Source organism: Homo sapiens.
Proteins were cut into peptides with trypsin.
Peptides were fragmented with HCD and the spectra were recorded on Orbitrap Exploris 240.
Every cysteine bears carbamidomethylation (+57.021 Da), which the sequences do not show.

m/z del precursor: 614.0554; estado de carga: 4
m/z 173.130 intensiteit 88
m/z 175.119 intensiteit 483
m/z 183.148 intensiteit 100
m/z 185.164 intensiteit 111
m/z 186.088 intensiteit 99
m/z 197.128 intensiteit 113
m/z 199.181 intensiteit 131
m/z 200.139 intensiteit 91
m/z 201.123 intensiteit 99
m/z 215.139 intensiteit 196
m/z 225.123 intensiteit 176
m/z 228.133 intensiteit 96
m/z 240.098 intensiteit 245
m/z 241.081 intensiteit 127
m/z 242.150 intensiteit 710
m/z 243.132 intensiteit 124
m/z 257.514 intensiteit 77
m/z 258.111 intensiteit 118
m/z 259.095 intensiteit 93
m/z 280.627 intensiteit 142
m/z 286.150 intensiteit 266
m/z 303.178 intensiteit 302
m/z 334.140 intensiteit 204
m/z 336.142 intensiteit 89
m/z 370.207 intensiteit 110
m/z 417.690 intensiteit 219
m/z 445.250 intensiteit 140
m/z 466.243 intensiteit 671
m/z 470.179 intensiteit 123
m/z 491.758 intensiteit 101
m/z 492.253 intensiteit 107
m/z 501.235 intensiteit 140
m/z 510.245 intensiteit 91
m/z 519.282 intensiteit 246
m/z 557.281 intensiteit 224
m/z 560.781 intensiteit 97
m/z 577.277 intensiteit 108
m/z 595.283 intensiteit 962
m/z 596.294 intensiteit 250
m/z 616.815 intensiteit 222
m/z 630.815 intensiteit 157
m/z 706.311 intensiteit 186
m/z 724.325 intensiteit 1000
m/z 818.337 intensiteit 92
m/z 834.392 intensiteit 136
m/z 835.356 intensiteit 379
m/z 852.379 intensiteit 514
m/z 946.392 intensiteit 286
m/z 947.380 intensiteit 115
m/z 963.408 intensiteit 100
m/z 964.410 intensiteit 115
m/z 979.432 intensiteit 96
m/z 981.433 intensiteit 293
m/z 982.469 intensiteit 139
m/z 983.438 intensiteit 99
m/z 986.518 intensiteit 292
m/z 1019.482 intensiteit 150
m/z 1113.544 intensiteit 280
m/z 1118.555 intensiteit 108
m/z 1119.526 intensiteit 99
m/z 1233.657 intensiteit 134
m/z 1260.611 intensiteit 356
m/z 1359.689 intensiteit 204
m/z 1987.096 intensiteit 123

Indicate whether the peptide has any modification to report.
Negative.

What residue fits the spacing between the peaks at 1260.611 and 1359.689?
gap=99.078; residue=valine (V); residue mass=99.068

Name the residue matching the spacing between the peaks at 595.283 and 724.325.
Difference 129.042, in line with glutamate (E) (residue mass 129.043).

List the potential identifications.
LQQLFNHTMFVLEQEEYQR
Reliability: firm, 99%

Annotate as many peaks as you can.
175.119 (y1) | 303.178 (y2) | 466.243 (y3) | 595.283 (y4) | 724.325 (y5) | 852.379 (y6) | 981.433 (y7) | 242.150 (b2) | 370.207 (b3) | 491.758 (b8++) | 1113.544 (b9) | 557.281 (b9++) | 1260.611 (b10) | 630.815 (b10++) | 1359.689 (b11) | 286.150 (y2-NH3) | 577.277 (y4-H2O) | 706.311 (y5-H2O) | 835.356 (y6-NH3) | 417.690 (y6-H2O++) | 963.408 (y7-H2O) | 964.410 (y7-NH3) | 225.123 (b2-NH3) | 215.139 (internal LE-CO) | 240.098 (internal EQ-H2O) | 243.132 (internal LE) | 258.111 (internal EQ)

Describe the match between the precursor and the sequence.
We calculate m/z 614.0534, so the error is +3.2 ppm.

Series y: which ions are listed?
y1, y2, y3, y4, y5, y6 and y7.

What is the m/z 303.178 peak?
The peak at m/z 303.178 comes from y2, that is, the last 2 residues (QR), charge 1+.

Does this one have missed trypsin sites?
None present.